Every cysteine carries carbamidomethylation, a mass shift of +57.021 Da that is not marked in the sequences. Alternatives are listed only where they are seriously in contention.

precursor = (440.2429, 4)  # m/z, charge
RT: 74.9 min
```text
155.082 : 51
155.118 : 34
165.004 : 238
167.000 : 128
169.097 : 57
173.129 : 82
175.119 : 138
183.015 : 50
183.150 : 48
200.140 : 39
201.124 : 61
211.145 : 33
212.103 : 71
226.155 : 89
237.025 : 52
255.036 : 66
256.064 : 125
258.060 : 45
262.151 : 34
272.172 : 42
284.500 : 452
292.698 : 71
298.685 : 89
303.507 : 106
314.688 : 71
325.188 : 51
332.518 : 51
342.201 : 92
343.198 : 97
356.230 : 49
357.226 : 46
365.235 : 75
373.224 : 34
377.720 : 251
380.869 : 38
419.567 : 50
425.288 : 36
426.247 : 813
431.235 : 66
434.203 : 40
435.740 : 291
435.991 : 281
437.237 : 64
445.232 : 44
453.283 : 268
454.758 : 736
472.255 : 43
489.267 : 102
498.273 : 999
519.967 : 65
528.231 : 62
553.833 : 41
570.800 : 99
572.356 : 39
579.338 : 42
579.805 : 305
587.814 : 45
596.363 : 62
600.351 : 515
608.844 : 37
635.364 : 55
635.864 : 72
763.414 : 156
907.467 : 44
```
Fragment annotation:
- 155.08: internal GP
- 169.10: internal PA
- 175.12: y1
- 212.10: internal PN
- 226.16: b2
- 272.17: y2
- 284.50: y8 3+
- 298.69: y5 2+
- 303.51: y9 3+
- 325.19: internal PNI
- 332.52: y10 3+
- 342.20: y6 2+
- 377.72: y7 2+
- 425.29: a4
- 426.25: y8 2+
- 435.74: precursor-H2O 4+
- 435.99: precursor-H2O 4+ iso1
- 445.23: b8-H2O 2+
- 453.28: b4
- 454.76: y9 2+
- 472.26: internal PNIF
- 489.27: y10-H2O 2+
- 498.27: y10 2+
- 570.80: y11-H2O 2+
- 572.36: a5
- 579.34: y5-NH3
- 579.81: y11 2+
- 596.36: y5
- 600.35: b5
- 763.41: b6
- 907.47: b8
Peptide call: KPNIFYSGPASPARPR
ID confidence: almost certain
PTMs: none
Theoretical neutral mass: 1756.9373 Da
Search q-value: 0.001
From protein: ATPase family AAA domain-containing protein 2 (ATAD2, Q6PL18)
Protein positions: 317-332
Taxon: Homo sapiens
Precursor neutral mass: 1756.942 Da

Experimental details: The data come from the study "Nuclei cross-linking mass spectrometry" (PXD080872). Organism(s): Homo sapiens. Conditions of this sample: run type: fraction series; strain: HEK293; material: isolated nuclei; treatment: cross-linked with Azide-A-DSBSO; dose: 4 mM; extract: DBCO-enriched cross-linked peptides. Proteolysis: trypsin. The instrument was Orbitrap Exploris 480, and the fragmentation method was HCD.